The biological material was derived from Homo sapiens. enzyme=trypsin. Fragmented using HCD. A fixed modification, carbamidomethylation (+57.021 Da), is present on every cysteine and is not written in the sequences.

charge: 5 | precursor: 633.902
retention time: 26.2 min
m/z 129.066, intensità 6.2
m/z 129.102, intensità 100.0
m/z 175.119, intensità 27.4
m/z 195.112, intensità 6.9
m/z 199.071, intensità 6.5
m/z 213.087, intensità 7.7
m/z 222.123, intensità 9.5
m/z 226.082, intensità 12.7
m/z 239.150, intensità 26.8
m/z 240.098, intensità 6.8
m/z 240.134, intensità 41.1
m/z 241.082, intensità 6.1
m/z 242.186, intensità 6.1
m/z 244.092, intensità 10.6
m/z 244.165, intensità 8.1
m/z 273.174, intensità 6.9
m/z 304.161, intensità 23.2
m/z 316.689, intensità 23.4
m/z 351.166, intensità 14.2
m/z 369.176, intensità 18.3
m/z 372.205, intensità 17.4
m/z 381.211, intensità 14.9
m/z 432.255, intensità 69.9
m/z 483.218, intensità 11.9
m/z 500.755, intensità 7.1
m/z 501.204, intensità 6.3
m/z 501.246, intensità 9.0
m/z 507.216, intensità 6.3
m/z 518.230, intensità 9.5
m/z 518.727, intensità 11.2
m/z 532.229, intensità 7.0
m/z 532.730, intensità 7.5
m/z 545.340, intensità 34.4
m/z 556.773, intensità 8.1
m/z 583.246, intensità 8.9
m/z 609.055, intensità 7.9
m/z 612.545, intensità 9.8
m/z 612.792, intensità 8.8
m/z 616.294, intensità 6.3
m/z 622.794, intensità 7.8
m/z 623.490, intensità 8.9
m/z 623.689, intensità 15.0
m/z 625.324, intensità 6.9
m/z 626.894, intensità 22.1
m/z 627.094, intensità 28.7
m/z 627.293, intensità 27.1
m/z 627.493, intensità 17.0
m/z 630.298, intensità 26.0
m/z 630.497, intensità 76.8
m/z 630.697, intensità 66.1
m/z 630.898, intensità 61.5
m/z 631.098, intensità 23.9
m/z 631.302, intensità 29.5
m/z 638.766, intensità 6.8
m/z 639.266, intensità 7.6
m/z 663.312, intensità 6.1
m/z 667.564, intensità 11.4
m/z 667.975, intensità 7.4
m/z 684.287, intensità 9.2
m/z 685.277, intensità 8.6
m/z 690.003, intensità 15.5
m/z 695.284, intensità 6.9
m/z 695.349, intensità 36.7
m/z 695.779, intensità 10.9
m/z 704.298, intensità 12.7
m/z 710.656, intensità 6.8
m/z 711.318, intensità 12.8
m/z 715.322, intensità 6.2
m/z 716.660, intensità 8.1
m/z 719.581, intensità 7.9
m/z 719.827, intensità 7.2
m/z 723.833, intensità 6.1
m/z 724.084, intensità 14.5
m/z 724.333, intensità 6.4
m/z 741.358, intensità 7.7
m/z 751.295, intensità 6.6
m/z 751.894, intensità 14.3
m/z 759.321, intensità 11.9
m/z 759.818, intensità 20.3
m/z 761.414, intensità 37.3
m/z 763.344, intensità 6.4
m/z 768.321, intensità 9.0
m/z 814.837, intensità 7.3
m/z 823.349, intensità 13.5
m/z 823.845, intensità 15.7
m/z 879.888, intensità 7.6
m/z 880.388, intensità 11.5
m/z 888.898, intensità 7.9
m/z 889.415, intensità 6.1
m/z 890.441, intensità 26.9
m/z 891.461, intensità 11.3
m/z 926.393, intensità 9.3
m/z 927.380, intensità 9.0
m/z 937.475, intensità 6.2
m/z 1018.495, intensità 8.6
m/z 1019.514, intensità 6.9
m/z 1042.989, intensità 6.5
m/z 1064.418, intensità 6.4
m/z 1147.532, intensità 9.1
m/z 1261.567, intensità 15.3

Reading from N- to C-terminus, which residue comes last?
R (arginine).

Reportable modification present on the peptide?
No, there is none to report.

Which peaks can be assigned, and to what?
175.119: y1, 213.087: internal PD, 226.082: internal EN-H2O, 239.150: b2-H2O, 240.134: b2-NH3, 242.186: internal LK, 244.092: internal EN, 273.174: y4^2, 304.161: y2, 316.689: y5^2, 369.176: b3-NH3, 372.205: y6-H2O^2, 381.211: y6^2, 432.255: y3, 483.218: b4-NH3, 500.755: y8-H2O^2, 501.246: y8-NH3^2, 532.229: b9-H2O^2, 532.730: b9-H2O^2 M+1, 545.340: y4, 583.246: internal PDNQQ, 622.794: y10-NH3^2, 630.298: parent-H2O^5, 630.497: parent-NH3^5, 630.697: parent-NH3^5 M+1, 630.898: parent-NH3^5 M+2, 631.098: parent-NH3^5 M+3, 631.302: y10^2, 638.766: b11-NH3^2, 639.266: b11-NH3^2 M+1, 684.287: b6-H2O, 685.277: b6-NH3, 695.284: b12-H2O^2, 695.349: y11^2, 695.779: b12-NH3^2, 704.298: b12^2, 716.660: b18^3, 741.358: y18^3, 751.894: y12^2, 759.321: b13-H2O^2, 759.818: b13-NH3^2, 761.414: y6, 768.321: b13^2, 823.349: b14-H2O^2, 823.845: b14-NH3^2, 879.888: b15-H2O^2, 880.388: b15-NH3^2, 888.898: b15^2, 889.415: y22^3, 926.393: b8-H2O, 927.380: b8-NH3

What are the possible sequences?
QKENSDQNHPDNQQLKNEQEESIKER
Probability: 0.99